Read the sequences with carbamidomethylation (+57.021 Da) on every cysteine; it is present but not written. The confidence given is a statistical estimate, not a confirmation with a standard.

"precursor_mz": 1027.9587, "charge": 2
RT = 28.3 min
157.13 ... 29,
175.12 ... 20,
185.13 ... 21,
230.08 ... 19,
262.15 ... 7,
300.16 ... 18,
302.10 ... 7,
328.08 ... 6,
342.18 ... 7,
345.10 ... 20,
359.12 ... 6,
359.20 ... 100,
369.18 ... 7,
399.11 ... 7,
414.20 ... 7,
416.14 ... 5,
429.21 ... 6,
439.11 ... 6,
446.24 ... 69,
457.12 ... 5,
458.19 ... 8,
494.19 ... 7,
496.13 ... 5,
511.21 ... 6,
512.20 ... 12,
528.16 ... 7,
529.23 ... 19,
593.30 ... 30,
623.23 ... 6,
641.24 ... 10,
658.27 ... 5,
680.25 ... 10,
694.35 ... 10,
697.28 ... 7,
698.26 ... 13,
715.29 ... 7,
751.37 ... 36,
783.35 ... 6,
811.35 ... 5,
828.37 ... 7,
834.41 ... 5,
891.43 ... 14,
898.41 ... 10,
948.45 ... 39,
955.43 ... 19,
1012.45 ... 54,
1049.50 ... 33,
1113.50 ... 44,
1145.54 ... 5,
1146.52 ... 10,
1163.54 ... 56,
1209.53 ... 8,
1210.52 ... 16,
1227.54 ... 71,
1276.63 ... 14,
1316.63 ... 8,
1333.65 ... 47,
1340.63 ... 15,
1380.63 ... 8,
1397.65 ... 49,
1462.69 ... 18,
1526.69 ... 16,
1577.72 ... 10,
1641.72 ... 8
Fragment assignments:
175.12,y1
262.15,y2
359.20,y3
446.24,y4
593.30,y5
694.35,y6
751.37,y7
898.41,y8
955.43,y9
1012.45,y10
1113.50,y11
1227.54,y12
1340.63,y13
1397.65,y14
1526.69,y15
1641.72,y16
185.13,b2
300.16,b3
414.20,b4
529.23,b5
658.27,b6
715.29,b7
828.37,b8
342.18,y3-NH3
429.21,y4-NH3
834.41,y8-CH4SO
891.43,y9-CH4SO
948.45,y10-CH4SO
1049.50,y11-CH4SO
1163.54,y12-CH4SO
1209.53,y12-H2O
1210.52,y12-NH3
1276.63,y13-CH4SO
1333.65,y14-CH4SO
1380.63,y14-NH3
1462.69,y15-CH4SO
1577.72,y16-CH4SO
511.21,b5-H2O
512.20,b5-NH3
641.24,b6-NH3
697.28,b7-H2O
698.26,b7-NH3
811.35,b8-NH3
157.13,a2
230.08,internal-DN
302.10,internal-DQ[+0.9840]G
345.10,internal-DND
359.12,internal-NDQ[+0.9840]
416.14,internal-NDQ[+0.9840]G
458.19,internal-LDND
Top candidate: ALDNDQ[+0.9840]GLNTGGM[+15.9949]GTFSPSR
Conf.: confident
Other possibilities: n/a
Bond coverage: 18 of 19; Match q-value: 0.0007; Protein match: Phosphoribosylamine--glycine ligase (purD, A3DEU8); Residues: 216-235; Protein's organism: Acetivibrio thermocellus

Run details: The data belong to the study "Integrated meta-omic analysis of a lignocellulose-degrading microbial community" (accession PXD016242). Sample details: organism: SEM1b microbial consortium (Ruminiclostridium thermocellum, Coprothermobacter proteolyticus, Methanothermobacter thermautotrophicus and others); material: cells from culture; medium: spruce cellulose medium; time: 23 h. Digestion: trypsin. The fragmentation method was HCD, and the measurements were made on Q Exactive.